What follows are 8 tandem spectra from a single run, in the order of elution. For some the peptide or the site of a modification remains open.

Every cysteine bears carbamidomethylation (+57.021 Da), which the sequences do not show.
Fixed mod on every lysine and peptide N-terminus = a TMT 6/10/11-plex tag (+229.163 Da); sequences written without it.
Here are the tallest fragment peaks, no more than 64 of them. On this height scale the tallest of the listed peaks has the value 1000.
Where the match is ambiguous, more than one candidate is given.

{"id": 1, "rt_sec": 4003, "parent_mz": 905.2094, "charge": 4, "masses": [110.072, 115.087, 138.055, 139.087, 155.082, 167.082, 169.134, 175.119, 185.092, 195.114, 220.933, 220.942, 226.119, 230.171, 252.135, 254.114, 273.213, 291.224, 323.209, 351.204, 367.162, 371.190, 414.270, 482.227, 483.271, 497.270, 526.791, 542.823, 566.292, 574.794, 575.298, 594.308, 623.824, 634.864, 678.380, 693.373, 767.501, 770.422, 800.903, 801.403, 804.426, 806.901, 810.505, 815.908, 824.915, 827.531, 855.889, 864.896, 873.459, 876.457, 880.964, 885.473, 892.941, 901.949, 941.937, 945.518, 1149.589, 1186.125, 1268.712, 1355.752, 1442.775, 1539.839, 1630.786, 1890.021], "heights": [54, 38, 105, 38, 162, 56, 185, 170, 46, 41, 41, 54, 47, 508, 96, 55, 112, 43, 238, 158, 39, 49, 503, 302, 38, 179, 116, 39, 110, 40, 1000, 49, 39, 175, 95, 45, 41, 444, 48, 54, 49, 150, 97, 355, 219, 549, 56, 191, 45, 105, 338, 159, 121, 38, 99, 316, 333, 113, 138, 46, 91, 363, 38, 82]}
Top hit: YGGSVGSRSS(ph)PPATDPGPVPSSPSQEPPTKR
Posterior probability: 75%
Other candidates: YGGSVGSRS(ph)SPPATDPGPVPSSPSQEPPTKR, probability 10%
The peaks do not settle the modification site.
Fragment ions under the best match:
* 575.298 = b10-H3PO4^2
* 827.531 = y5
* 230.171 = intact tag
* 414.270 = y5^2
* 770.422 = y12^2
* 1539.839 = y12
* 815.908 = b15-H3PO4^2
* 1149.589 = b10-H3PO4
* 945.518 = y16^2
* 482.227 = PPATD internal
* 864.896 = b15^2
* 497.270 = b8^2
* 634.864 = y9^2
* 175.119 = y1
* 155.082 = PG internal
* 351.204 = PGPV internal
* 1268.712 = y9
* 892.941 = b17-H3PO4^2
* 1186.125 = y21^2
* 941.937 = b17^2
* 810.505 = y5-NH3
* 252.135 = PGP internal
* 678.380 = y10^2
* 1442.775 = y11
* 1890.021 = y16
* 167.082 = PS-H2O internal
* 855.889 = b15-H2O^2
* 594.308 = b4
* 1355.752 = y10
* 185.092 = PS internal
* 693.373 = b5
* 195.114 = PP internal
* 367.162 = DPGP internal
* 623.824 = b11-H3PO4^2
* 542.823 = y7^2

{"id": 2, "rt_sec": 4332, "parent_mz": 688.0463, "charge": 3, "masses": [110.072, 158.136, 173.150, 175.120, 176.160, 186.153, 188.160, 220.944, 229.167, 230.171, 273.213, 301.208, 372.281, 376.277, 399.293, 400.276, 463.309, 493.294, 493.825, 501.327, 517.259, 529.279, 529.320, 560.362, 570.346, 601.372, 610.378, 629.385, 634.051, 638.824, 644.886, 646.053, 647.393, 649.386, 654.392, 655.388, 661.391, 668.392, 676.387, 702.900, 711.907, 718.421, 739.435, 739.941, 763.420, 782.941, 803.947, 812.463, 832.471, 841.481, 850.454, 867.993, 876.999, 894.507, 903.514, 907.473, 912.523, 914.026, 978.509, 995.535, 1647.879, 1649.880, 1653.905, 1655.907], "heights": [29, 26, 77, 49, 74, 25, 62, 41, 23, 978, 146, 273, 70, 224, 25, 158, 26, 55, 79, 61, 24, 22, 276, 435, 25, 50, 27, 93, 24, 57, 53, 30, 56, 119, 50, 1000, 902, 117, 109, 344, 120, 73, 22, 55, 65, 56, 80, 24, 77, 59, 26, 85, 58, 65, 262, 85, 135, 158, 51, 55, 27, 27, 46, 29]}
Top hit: AVEFSSGAKS(ph)PSK
Posterior probability: 99%
Formula: C80[13C]12H152N18[15N]3O29P; Precursor error: +2.6 ppm
Fragment ions:
* 655.388 = precursor-H3PO4^3
* 230.171 = intact tag
* 560.362 = y3
* 702.900 = b10-H3PO4^2
* 529.320 = b3
* 301.208 = b1
* 376.277 = y1
* 400.276 = b2
* 273.213 = a1
* 668.392 = b9^2
* 676.387 = b4
* 629.385 = y4-H3PO4
* 907.473 = b7
* 493.825 = y5-H3PO4^2
* 832.471 = y12-H3PO4^2
* 718.421 = y10-H3PO4^2
* 372.281 = a2
* 763.420 = b5
* 501.327 = a3
* 782.941 = y11-H3PO4^2
* 644.886 = y9-H3PO4^2
* 978.509 = b8
* 601.372 = y8-H3PO4^2
* 463.309 = y2
* 850.454 = b6

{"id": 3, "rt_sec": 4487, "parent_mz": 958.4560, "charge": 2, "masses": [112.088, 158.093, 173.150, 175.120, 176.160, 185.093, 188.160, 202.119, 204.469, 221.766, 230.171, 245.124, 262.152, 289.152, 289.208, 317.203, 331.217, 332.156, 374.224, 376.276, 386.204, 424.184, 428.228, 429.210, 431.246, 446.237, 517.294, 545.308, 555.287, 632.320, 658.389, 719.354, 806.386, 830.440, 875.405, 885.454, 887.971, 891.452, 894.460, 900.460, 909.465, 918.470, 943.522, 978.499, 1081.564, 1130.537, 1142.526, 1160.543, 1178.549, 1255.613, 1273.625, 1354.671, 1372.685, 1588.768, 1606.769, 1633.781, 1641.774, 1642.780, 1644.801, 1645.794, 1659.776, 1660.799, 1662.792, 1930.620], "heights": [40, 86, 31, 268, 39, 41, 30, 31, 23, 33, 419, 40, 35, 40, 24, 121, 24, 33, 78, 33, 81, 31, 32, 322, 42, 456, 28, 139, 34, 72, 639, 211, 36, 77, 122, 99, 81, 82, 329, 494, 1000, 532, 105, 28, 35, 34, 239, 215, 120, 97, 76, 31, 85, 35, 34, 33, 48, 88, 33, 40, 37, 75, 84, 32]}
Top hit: SGGNSSSS(ph)LGDIVPSSR
Posterior probability: 95%
Formula: C71[13C]4H128N22[15N]O33P; Precursor error: +4.6 ppm
Fragment ions:
* 909.465 = precursor-H3PO4^2
* 658.389 = y6
* 446.237 = y4
* 230.171 = intact tag
* 429.210 = y4-NH3
* 175.120 = y1
* 1160.543 = b11-H3PO4
* 719.354 = b6
* 545.308 = y5
* 875.405 = b8-H3PO4
* 317.203 = b1
* 943.522 = y9
* 158.093 = y1-NH3
* 1372.685 = b13-H3PO4
* 374.224 = b2
* 830.440 = y8
* 1273.625 = b12-H3PO4
* 632.320 = b5
* 431.246 = b3
* 185.093 = PS internal
* 112.088 = imm R-NH3
* 245.124 = y2-NH3
* 806.386 = b7
* 262.152 = y2
* 332.156 = y3-NH3
* 428.228 = y4-H2O
* 289.208 = a1

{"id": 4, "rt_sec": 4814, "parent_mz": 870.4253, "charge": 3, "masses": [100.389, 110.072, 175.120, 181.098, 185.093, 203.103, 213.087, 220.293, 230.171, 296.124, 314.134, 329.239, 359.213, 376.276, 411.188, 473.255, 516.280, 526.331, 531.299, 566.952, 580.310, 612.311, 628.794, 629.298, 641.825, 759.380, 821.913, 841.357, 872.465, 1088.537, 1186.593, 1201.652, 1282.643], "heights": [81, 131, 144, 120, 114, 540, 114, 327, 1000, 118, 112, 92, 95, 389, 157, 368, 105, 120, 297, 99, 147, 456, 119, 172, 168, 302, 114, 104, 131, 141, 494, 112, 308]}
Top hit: ARS(ph)TGSASTAGAPPSELFPGPGER
Posterior probability: 35%
Other candidates: ARSTGS(ph)ASTAGAPPSELFPGPGER, probability 15%; ARSTGSAS(ph)TAGAPPSELFPGPGER, probability 15%; ARSTGSAST(ph)AGAPPSELFPGPGER, probability 10%; something else, probability 25%
The peaks do not settle the modification site.
Fragment ions under the best match:
* 230.171 = intact tag
* 612.311 = y6
* 1282.643 = y12
* 759.380 = y7
* 629.298 = b11^2 M+1
* 641.825 = y12^2
* 411.188 = PPSE internal
* 175.120 = y1
* 1088.537 = y10
* 872.465 = y8
* 181.098 = y3^2
* 526.331 = b3-H3PO4
* 628.794 = b11^2
* 296.124 = PSE-H2O internal
* 314.134 = PSE internal

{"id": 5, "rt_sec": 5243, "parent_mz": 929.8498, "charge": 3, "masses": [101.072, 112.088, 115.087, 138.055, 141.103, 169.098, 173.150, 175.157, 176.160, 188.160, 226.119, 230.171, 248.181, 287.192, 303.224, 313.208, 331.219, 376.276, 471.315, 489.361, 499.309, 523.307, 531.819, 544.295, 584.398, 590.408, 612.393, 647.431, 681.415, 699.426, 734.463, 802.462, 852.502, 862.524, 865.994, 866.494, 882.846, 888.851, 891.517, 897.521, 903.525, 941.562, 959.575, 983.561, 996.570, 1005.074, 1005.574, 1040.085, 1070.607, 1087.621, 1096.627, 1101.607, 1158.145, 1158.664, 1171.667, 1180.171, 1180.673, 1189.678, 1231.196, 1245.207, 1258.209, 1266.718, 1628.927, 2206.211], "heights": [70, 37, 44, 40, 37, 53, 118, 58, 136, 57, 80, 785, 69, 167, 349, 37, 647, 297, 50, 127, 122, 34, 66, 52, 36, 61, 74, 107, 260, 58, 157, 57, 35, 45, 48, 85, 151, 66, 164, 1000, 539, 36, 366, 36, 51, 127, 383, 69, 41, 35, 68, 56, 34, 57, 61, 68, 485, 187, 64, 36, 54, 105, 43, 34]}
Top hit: TPALS(ph)PQRPLTTQQPQSGTLK
Posterior probability: 98%
Formula: C113[13C]8H206N31[15N]2O39P; Precursor error: +6.4 ppm
Fragment ions:
* 230.171 = intact tag
* 331.219 = b1
* 959.575 = y7
* 303.224 = a1
* 376.276 = y1
* 681.415 = b5-H3PO4
* 287.192 = y3-NH3^2
* 734.463 = y5
* 1005.074 = y16^2
* 489.361 = y2
* 499.309 = b3
* 647.431 = y4
* 866.494 = b14-H3PO4^2 M+1
* 612.393 = b4
* 101.072 = imm Q
* 1180.171 = y20-H3PO4^2
* 531.819 = b8-H3PO4^2
* 590.408 = y3
* 471.315 = a3
* 865.994 = b14-H3PO4^2
* 862.524 = y6
* 1070.607 = y8-NH3
* 112.088 = imm R-NH3
* 941.562 = y7-H2O
* 584.398 = a4

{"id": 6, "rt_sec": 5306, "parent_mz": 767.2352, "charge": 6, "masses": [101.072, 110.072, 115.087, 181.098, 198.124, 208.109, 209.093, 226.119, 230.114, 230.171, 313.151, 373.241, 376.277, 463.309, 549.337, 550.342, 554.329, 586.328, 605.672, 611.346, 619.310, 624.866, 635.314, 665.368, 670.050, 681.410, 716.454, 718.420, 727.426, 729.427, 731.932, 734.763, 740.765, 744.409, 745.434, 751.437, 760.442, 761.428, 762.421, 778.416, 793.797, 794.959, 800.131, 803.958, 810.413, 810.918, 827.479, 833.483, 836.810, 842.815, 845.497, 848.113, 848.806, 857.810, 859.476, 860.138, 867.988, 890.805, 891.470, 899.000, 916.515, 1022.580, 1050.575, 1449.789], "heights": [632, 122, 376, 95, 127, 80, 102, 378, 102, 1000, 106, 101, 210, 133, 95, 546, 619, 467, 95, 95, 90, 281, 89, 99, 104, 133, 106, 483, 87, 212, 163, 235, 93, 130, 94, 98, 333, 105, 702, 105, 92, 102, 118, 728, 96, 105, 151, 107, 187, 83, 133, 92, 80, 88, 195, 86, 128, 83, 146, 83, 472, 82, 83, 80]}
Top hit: M(ox)NQLLSRT(ph)PALS(ph)PQRPLTTQQPQSGTLKEPDSSK
Posterior probability: 70%
Other candidates: M(ox)NQLLS(ph)RTPALS(ph)PQRPLTTQQPQSGTLKEPDSSK, probability 15%; something else, probability 15%
The peaks do not settle the modification site.
Fragment ions under the best match:
* 230.171 = intact tag
* 803.958 = y11^2
* 762.421 = y5
* 101.072 = imm Q
* 550.342 = y3
* 916.515 = y13^2
* 586.328 = b8-H3PO4^2
* 226.119 = PQ internal
* 760.442 = y10^2
* 624.866 = y7^2
* 376.277 = y1
* 859.476 = y12-NH3^2
* 731.932 = y9^2
* 891.470 = y6
* 681.410 = y8^2
* 463.309 = y2
* 744.409 = y5-H2O
* 867.988 = y12^2
* 198.124 = PQ-CO internal
* 313.151 = PQS internal
* 810.918 = b12-H3PO4^2 M+1
* 794.959 = y11-H2O^2
* 230.114 = TQ internal
* 665.368 = y4
* 751.437 = y10-H2O^2
* 810.413 = b12-H3PO4^2
* 611.346 = y13^3
* 619.310 = b3
* 635.314 = b8^2

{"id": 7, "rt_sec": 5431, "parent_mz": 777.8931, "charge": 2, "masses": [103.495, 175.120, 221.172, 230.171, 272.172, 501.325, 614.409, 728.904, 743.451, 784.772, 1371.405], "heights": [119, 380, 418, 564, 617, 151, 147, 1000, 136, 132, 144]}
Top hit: ASLLESSAAGS(ph)PR
Posterior probability: 75%
Other candidates: ASLLESS(ph)AAGSPR, probability 10%; ASLLES(ph)SAAGSPR, probability 5%
The peaks do not settle the modification site.
Fragment ions under the best match:
* 728.904 = precursor-H3PO4^2
* 272.172 = y2
* 230.171 = intact tag
* 175.120 = y1
* 501.325 = b3
* 614.409 = b4
* 743.451 = b5

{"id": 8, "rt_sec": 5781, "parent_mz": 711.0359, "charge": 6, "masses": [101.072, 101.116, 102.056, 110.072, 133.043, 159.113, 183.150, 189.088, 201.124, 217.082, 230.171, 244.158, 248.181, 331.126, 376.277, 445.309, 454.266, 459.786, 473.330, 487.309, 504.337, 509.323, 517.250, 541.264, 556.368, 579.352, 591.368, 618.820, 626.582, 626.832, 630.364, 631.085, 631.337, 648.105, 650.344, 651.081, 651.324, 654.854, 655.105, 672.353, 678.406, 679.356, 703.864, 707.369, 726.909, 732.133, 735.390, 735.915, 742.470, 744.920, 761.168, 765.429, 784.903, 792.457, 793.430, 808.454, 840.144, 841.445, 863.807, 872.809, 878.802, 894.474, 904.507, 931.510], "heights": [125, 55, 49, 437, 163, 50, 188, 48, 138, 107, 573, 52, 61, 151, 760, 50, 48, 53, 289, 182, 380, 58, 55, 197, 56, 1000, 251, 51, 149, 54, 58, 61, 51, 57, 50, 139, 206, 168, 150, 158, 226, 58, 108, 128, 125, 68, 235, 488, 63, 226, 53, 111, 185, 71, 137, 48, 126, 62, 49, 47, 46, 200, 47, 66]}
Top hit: ETTKVGT(ph)PTDIHSEKELPIT(ph)NDITDSSQK
Posterior probability: 55%
Other candidates: ETTKVGT(ph)PTDIHS(ph)EKELPITNDITDSSQK, probability 35%
The peaks do not settle the modification site.
Fragment ions under the best match:
* 579.352 = b7-H3PO4^2
* 376.277 = y1
* 230.171 = intact tag
* 735.915 = b10-H3PO4^2
* 110.072 = imm H
* 504.337 = y2
* 591.368 = y3
* 678.406 = y4
* 894.474 = y6
* 784.903 = b10^2
* 487.309 = y2-NH3
* 793.430 = y5
* 101.072 = imm Q
* 217.082 = TD internal
* 792.457 = b11-H3PO4^2
* 841.445 = b11^2
* 509.323 = b5^2
* 459.786 = b4^2
* 244.158 = y2-NH3^2
* 618.820 = y9^2
* 102.056 = imm E
* 189.088 = TD-CO internal
* 904.507 = b13-H3PO4^2
* 878.802 = b17^3

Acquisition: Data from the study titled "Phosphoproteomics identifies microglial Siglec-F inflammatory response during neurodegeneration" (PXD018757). Sample from Mus musculus. Experimental condition: method: TMT labelled, phosphopeptide enrichment, LC-MS/MS. Digestion enzyme: trypsin. The fragmentation method was HCD.